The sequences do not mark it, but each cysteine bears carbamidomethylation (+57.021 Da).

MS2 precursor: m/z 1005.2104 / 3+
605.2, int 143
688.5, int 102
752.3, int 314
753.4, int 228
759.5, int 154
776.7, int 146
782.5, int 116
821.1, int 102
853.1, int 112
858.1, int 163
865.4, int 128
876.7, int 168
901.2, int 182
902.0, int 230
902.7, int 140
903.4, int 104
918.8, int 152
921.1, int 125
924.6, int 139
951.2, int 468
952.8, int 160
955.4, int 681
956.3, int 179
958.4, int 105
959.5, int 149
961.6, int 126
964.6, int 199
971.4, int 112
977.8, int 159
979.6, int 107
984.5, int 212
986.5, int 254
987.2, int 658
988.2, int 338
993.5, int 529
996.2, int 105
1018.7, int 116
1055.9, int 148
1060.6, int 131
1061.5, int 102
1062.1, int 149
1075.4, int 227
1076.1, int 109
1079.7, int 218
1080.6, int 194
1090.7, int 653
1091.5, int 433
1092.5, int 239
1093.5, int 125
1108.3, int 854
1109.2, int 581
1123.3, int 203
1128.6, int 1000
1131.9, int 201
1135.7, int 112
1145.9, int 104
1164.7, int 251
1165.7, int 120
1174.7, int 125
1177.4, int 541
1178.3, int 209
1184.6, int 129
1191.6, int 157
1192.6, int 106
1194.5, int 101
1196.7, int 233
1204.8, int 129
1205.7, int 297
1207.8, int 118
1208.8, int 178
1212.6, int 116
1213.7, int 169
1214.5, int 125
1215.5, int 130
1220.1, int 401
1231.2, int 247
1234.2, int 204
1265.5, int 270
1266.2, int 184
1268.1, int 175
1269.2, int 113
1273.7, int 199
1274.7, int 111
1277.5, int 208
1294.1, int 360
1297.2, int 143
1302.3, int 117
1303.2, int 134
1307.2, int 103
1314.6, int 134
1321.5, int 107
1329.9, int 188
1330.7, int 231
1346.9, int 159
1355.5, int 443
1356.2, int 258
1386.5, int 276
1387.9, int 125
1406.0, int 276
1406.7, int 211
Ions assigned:
y6: 688.5
y7: 759.5
y9: 959.5
y10: 1060.6
y15^2+: 858.1
y17^2+: 951.2
y19^2+: 1079.7
y20^2+: 1108.3
y21^2+: 1164.7
y23^2+: 1265.5
y24^2+: 1329.9
y25^2+: 1386.5
b11: 1212.6
b16^2+: 921.1
b17^2+ or y18-H2O^2+: 977.8
y10 isotope: 1061.5
ID: IELENSLGWAVSYLQHITSLAVVESVR
Probability: 0.90
Elemental formula: C136H217N35O42; Precursor mass error: +5.7 ppm; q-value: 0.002; Protein match: Biotin--protein ligase (CGI_10012824, K1QX57); Residues: 596-622; Species: Magallana gigas; Order not shown by the fragments: I1-E2, N5-S6, W9-A10, Y13-H16, S19-L20, V22-R27

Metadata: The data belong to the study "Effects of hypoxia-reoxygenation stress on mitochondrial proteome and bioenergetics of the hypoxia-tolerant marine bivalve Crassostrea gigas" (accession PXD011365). Source species: Magallana gigas. Experimental condition: material: gill mitochondria; extract: phosphoprotein-enriched mitochondrial proteins. The peptides result from digestion with trypsin. Expect fragment mass errors of up to 0.5 m/z.